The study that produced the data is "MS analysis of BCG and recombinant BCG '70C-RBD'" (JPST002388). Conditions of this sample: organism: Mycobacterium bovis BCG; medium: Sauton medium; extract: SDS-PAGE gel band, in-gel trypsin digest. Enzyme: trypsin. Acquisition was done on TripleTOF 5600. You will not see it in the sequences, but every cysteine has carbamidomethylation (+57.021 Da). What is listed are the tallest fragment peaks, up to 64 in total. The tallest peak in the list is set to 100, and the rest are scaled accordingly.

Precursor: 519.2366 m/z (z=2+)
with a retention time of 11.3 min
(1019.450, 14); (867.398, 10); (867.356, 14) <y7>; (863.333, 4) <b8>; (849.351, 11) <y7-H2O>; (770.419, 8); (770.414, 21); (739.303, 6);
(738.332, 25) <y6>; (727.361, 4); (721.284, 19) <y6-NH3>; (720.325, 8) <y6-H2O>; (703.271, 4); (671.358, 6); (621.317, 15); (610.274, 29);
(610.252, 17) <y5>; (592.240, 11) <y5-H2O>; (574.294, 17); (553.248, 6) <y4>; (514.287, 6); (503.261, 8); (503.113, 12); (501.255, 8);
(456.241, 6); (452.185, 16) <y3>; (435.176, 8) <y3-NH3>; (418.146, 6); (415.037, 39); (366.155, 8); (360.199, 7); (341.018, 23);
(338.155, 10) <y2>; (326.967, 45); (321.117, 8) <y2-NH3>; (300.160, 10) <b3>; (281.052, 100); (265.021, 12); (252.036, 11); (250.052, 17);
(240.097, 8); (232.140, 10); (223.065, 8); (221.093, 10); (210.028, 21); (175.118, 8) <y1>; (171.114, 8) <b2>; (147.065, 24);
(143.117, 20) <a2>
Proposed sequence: GLEQGTNM(+31.99)R
Certainty: highly likely
Could also be: none close
Mods: dioxidation on M8
Precursor error: -2.0 ppm
Bond coverage: 7 of 8
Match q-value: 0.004
Precursor neutral mass: 1036.459 Da
Order taken from the database: G1-L2